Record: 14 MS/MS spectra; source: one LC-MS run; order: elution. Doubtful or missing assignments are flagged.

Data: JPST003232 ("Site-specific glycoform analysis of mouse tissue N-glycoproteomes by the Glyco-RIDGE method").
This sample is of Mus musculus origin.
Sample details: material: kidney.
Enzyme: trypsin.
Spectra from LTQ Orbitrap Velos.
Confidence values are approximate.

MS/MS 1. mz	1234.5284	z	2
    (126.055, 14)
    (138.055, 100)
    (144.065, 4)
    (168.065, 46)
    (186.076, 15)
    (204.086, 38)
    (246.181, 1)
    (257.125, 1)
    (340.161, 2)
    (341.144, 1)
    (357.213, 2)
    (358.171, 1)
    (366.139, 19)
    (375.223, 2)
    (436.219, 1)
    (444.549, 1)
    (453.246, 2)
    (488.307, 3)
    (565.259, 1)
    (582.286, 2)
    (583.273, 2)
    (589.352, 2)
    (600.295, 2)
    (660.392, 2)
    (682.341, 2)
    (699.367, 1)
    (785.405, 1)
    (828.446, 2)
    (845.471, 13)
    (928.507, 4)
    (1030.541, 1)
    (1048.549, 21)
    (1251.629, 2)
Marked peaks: y2 +VK 246.181; y3 +E 375.223; y4 +I 488.307; y5 +T 589.352; y6 +A 660.392; b3 +ANA 257.125; b4 +T 358.171; b6 +IE 600.295; b7 +V 699.367; y3-18 357.213; b4-18 340.161; b4-17 341.144; b5-18 453.246; b6-18 582.286; b6-17 583.273; b7-17 682.341; HexNAc fragment 138.055; HexNAc fragment 144.065; HexNAc-2H2O 168.065; HexNAc-H2O 186.076; HexNAc 204.086; HexHexNAc 366.139; Y0 845.471; Y1 1048.549; Y2 1251.629
Assignment: AN[Glycan:HexNAc4Hex5]ATIEVK
Conf.: 90%
Molecular formula: C98H166N14O58
Species: Mus musculus

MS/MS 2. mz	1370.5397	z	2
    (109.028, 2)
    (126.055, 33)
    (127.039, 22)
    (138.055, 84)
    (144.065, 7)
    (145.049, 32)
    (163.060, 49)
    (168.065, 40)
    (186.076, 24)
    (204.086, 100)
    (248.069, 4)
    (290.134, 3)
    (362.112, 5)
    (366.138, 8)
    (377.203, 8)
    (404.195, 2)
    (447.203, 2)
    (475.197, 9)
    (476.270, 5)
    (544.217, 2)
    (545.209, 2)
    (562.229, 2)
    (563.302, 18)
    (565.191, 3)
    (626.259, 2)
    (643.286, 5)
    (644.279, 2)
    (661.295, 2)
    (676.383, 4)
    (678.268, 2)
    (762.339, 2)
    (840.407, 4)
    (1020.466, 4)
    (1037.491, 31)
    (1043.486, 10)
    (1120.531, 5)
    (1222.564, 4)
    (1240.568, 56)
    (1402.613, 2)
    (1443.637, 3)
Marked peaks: y3 +TEK 377.203; y4 +V 476.270; y5 +S 563.302; y6 +I 676.383; b2 +SC[Carbamidomethyl] 248.069; b3 +N 362.112; b4 +I 475.197; b5 +S 562.229; b6 +V 661.295; b7 +T 762.339; b5-18 544.217; b6-18 643.286; a4 447.203; HexNAc fragment 138.055; HexNAc fragment 144.065; HexNAc-2H2O 168.065; HexNAc-H2O 186.076; HexNAc 204.086; HexHexNAc 366.138; Y0 1037.491; Y1 1240.568; Y2 1443.637
Assignment: SC[Carbamidomethyl]N[Glycan:HexNAc2Hex8]ISVTEK
Conf.: 90%
Molecular formula: C105H178N14O67S
Species: Mus musculus

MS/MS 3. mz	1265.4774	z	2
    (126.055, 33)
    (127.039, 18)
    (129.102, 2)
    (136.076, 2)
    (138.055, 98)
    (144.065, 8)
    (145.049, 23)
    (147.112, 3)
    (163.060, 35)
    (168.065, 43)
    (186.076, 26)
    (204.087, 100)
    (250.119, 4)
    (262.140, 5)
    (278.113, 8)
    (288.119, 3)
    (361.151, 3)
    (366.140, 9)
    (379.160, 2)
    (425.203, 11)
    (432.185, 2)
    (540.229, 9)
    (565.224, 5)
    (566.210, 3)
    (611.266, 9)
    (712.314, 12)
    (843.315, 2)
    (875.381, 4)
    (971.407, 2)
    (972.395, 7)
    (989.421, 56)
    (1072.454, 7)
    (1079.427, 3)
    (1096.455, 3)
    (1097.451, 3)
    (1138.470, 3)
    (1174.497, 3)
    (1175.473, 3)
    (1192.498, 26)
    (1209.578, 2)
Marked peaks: y1 +K 147.112; y2 +D 262.140; y3 +Y 425.203; y4 +D 540.229; y5 +A 611.266; y6 +T 712.314; y7 +Y 875.381; b2 +NY 278.113; b3 +T 379.160; b5 +AD 565.224; b7 +YD 843.315; y1-18 129.102; b3-18 361.151; b4-18 432.185; a2 250.119; HexNAc fragment 138.055; HexNAc fragment 144.065; HexNAc-2H2O 168.065; HexNAc-H2O 186.076; HexNAc 204.087; HexHexNAc 366.140; Y0 989.421; Y1 1192.498; int TAD 288.119; Y immonium 136.076
Assignment: N[Glycan:HexNAc2Hex7]YTADYDK
Conf.: 90%
Molecular formula: C101H156N12O62

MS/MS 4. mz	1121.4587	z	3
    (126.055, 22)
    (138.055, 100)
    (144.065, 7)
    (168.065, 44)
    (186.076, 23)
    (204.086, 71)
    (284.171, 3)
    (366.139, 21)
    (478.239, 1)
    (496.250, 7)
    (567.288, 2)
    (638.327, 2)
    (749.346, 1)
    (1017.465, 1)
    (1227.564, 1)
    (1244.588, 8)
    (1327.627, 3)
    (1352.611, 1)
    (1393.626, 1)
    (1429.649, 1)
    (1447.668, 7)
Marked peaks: y2 +HK 284.171; y4 +PD 496.250; y5 +A 567.288; y6 +A 638.327; y9 +SYE 1017.465; b7 749.346; y4-18 478.239; HexNAc fragment 138.055; HexNAc fragment 144.065; HexNAc-2H2O 168.065; HexNAc-H2O 186.076; HexNAc 204.086; HexHexNAc 366.139; Y0 1244.588; Y1 1447.668
Assignment: NLSYEAAPDHK plus an N-glycan near 2118 Da; its composition is open
Conf.: 90%

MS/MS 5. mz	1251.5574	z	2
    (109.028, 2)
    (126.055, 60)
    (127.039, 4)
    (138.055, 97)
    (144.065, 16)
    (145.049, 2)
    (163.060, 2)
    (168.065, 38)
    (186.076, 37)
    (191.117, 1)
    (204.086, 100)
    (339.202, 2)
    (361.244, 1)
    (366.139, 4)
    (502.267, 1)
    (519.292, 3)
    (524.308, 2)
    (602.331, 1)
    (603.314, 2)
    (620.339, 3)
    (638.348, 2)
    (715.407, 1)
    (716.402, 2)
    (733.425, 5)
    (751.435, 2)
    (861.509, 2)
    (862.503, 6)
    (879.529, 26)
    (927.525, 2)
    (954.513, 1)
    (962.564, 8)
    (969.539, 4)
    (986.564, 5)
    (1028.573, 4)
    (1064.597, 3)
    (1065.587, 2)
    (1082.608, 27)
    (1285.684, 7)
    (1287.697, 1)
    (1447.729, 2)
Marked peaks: y3 +TLK 361.244; y4 +Y 524.308; y5 +N 638.348; y6 +L 751.435; b4 519.292; b5 +T 620.339; b6 +L 733.425; b3-17 339.202; b4-17 502.267; b5-18 602.331; b5-17 603.314; b6-18 715.407; b6-17 716.402; HexNAc fragment 138.055; HexNAc fragment 144.065; HexNAc-2H2O 168.065; HexNAc-H2O 186.076; HexNAc 204.086; HexHexNAc 366.139; Y0 879.529; Y1 1082.608; Y2 1285.684; Y3 1447.729
Assignment: KLN[Glycan:HexNAc4Hex5]YTLK
Conf.: 90%
Molecular formula: C103H172N14O56
Species: Mus musculus

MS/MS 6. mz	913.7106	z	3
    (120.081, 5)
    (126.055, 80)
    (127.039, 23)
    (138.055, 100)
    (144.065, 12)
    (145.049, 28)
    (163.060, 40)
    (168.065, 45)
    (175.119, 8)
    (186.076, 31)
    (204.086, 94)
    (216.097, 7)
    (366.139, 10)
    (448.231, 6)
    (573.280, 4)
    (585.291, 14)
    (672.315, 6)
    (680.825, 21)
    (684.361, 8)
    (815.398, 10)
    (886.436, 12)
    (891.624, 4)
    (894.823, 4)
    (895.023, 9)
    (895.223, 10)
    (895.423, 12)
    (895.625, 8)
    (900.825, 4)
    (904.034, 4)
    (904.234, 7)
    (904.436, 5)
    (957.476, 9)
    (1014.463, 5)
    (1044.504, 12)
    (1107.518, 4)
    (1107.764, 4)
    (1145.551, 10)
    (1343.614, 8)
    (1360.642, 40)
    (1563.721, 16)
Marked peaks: y1 +R 175.119; y3 +C[Carbamidomethyl]L 448.231; y4 +H 585.291; y5 +V 684.361; y6 +M 815.398; y7 +A 886.436; y8 +A 957.476; y9 +S 1044.504; y10 +T 1145.551; y10^2 573.280; b2 +NT 216.097; HexNAc fragment 138.055; HexNAc fragment 144.065; HexNAc-2H2O 168.065; HexNAc-H2O 186.076; HexNAc 204.086; HexHexNAc 366.139; Y0^2 680.825; Y0 1360.642; Y1 1563.721
Assignment: N[Glycan:HexNAc2Hex6]TTSAAMVHC[Carbamidomethyl]LR
Conf.: 90%
Molecular formula: C106H179N21O58S2
Species: Mus musculus

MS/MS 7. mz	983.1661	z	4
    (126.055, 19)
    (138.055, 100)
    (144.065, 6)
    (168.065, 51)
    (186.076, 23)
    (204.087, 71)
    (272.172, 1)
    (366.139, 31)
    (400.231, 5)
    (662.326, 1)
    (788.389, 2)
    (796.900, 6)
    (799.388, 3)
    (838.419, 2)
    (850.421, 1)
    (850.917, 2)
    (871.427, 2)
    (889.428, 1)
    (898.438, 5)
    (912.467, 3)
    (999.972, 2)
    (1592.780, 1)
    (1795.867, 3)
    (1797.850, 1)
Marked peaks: y2 +PR 272.172; y3 +Q 400.231; y5 +FD 662.326; y6 +H 799.388; y7 +I 912.467; HexNAc fragment 138.055; HexNAc fragment 144.065; HexNAc-2H2O 168.065; HexNAc-H2O 186.076; HexNAc 204.087; HexHexNAc 366.139; Y0^2 796.900; Y1^2 898.438; Y2^2 999.972; Y1 1795.867
Assignment: NSTQHIIHFDQPR, glycosylated (about 2337 Da of glycan, composition uncertain)
Conf.: 90%

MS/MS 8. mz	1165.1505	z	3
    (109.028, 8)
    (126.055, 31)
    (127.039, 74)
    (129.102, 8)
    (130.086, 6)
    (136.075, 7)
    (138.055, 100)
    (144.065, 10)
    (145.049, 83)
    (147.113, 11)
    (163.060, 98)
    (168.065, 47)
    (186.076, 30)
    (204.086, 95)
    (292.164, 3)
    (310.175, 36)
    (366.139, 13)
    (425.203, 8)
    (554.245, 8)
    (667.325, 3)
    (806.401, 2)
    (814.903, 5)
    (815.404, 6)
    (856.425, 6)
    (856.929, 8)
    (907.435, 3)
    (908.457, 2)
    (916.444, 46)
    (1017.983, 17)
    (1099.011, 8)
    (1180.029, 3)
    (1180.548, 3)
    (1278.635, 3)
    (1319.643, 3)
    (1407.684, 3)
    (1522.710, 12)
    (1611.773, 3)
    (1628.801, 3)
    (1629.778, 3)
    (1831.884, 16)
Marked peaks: y1 +K 147.113; y2 +Y 310.175; y3 +D 425.203; y4 +E 554.245; y5 +I 667.325; b11 1319.643; y1-18 129.102; y1-17 130.086; y2-18 292.164; HexNAc fragment 138.055; HexNAc fragment 144.065; HexNAc-2H2O 168.065; HexNAc-H2O 186.076; HexNAc 204.086; HexHexNAc 366.139; Y0^2 814.903; Y1^2 916.444; Y2^2 1017.983; Y3^2 1099.011; Y4^2 1180.029; Y0 1628.801; Y1 1831.884; Y immonium 136.075; Y0^2 iso1 815.404
Assignment: ARVWN[Glycan:HexNAc2Hex9]STFIEDYK
Conf.: 90%
Molecular formula: C145H225N21O77
Species: Mus musculus

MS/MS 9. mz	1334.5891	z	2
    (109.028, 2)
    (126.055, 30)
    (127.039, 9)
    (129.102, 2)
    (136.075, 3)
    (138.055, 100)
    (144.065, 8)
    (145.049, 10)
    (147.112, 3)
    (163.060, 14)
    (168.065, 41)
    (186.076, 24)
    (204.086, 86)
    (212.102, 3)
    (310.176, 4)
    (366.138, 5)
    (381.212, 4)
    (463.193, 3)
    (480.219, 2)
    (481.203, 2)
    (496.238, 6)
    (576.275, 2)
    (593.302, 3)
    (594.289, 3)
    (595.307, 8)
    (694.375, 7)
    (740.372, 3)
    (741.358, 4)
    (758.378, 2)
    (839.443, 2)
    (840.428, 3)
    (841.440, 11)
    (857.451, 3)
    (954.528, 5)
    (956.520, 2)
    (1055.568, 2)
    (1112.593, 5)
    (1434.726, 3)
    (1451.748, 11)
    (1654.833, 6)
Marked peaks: y1 +K 147.112; y2 +Y 310.176; y3 +A 381.212; y4 +D 496.238; y5 +V 595.307; y6 +V 694.375; y7 +F 841.440; y8 +L 954.528; y9 +T 1055.568; y10 +G 1112.593; b8 758.378; b9 +V 857.451; b10 +V 956.520; y1-18 129.102; b6-18 480.219; b6-17 481.203; b7-18 593.302; b7-17 594.289; b8-18 740.372; b8-17 741.358; b9-18 839.443; b9-17 840.428; HexNAc fragment 138.055; HexNAc fragment 144.065; HexNAc-2H2O 168.065; HexNAc-H2O 186.076; HexNAc 204.086; HexHexNAc 366.138; Y0 1451.748; Y1 1654.833; int PN 212.102; Y immonium 136.075
Assignment: AGPN[Glycan:HexNAc2Hex5]GTLFVVDAYK
Conf.: 90%
Molecular formula: C113H178N18O55
Species: Mus musculus

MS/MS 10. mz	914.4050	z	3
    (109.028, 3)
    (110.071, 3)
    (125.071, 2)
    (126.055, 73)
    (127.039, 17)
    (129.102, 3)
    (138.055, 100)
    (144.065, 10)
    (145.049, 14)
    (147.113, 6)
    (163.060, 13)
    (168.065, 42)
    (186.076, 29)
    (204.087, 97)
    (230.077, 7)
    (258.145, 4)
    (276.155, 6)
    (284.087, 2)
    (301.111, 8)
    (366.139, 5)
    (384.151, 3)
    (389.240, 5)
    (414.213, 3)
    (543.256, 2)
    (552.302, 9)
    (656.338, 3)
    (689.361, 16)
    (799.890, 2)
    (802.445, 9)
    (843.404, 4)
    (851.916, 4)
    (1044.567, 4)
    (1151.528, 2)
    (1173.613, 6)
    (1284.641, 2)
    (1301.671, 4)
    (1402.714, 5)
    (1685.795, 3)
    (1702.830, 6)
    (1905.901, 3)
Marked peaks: y1 +K 147.113; y2 +E 276.155; y3 +L 389.240; y4 +Y 552.302; y5 +H 689.361; y6 +L 802.445; y8 +EI 1044.567; y9 +E 1173.613; y10 +Q 1301.671; y11 +T 1402.714; b2 +DN 230.077; b3 +A 301.111; b10 1151.528; y1-18 129.102; y2-18 258.145; y10-17 1284.641; b3-17 284.087; b4-18 384.151; HexNAc fragment 138.055; HexNAc fragment 144.065; HexNAc-2H2O 168.065; HexNAc-H2O 186.076; HexNAc 204.087; HexHexNAc 366.139; Y0^2 851.916; Y0 1702.830; Y1 1905.901; int LHY 414.213; int HYLE 543.256; H immonium 110.071
Assignment: DNATQEEILHYLEK plus an N-glycan near 1038 Da; its composition is open
Conf.: 90%

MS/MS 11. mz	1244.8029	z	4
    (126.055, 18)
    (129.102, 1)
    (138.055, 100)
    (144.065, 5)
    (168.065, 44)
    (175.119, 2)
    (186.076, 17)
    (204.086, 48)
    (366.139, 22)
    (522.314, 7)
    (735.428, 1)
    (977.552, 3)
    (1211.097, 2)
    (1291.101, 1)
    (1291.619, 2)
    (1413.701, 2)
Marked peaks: none made
Assignment: unassigned

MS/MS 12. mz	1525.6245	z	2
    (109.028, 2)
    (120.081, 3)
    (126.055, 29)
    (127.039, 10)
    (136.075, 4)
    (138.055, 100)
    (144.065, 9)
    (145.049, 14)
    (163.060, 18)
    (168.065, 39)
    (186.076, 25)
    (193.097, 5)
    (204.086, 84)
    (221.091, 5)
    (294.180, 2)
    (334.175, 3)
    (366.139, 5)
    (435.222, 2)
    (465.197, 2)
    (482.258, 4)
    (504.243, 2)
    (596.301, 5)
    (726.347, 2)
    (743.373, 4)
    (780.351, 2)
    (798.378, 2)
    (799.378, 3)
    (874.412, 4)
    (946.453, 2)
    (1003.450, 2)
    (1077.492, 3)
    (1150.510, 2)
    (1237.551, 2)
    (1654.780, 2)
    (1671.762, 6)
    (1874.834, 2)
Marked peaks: y2 +FK 294.180; y4 +ST 482.258; y5 +N 596.301; y6 +F 743.373; y7 +M 874.412; y8 +E 1003.450; y9 +F 1150.510; y10 +S 1237.551; y12^2 +LT 726.347; b2 +GY 221.091; b3 +L 334.175; b4 +T 435.222; b5-18 504.243; b7-18 780.351; a2 193.097; HexNAc fragment 138.055; HexNAc fragment 144.065; HexNAc-2H2O 168.065; HexNAc-H2O 186.076; HexNAc 204.086; HexHexNAc 366.139; Y0 1671.762; Y1 1874.834; int TSFE 465.197; F immonium 120.081; Y immonium 136.075
Assignment: GYLTSFEMFN[Glycan:HexNAc2Hex6]STFK
Conf.: 90%
Molecular formula: C130H196N18O63S
Species: Mus musculus

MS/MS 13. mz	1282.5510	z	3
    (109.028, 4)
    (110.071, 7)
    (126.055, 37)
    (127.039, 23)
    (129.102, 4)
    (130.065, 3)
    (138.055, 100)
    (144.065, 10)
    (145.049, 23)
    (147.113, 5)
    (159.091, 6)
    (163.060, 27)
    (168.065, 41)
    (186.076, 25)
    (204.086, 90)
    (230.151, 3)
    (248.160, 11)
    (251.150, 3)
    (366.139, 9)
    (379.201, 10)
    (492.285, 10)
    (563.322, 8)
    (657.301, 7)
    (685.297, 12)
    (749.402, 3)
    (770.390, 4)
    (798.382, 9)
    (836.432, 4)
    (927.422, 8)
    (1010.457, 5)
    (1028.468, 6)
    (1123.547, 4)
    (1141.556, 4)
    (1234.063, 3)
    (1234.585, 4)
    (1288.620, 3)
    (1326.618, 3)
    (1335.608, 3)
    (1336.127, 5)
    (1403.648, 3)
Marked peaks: none made
Assignment: unassigned

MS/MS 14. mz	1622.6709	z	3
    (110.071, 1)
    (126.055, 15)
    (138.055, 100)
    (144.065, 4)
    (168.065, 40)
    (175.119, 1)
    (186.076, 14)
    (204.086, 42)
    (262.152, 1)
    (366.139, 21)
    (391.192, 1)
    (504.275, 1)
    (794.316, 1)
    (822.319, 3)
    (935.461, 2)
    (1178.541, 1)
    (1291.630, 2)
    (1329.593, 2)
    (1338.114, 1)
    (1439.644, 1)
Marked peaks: y1 +R 175.119; y2 +S 262.152; y3 +E 391.192; y4 +L 504.275; y9 935.461; y11 +NE 1178.541; y12 +L 1291.630; b7 822.319; HexNAc fragment 138.055; HexNAc fragment 144.065; HexNAc-2H2O 168.065; HexNAc-H2O 186.076; HexNAc 204.086; HexHexNAc 366.139; Y0^2 1338.114; Y1^2 1439.644; H immonium 110.071
Assignment: DSGFFMHFNTSILNEGATAMLESR with an N-glycan of about 2191 Da, composition not settled
Conf.: 90%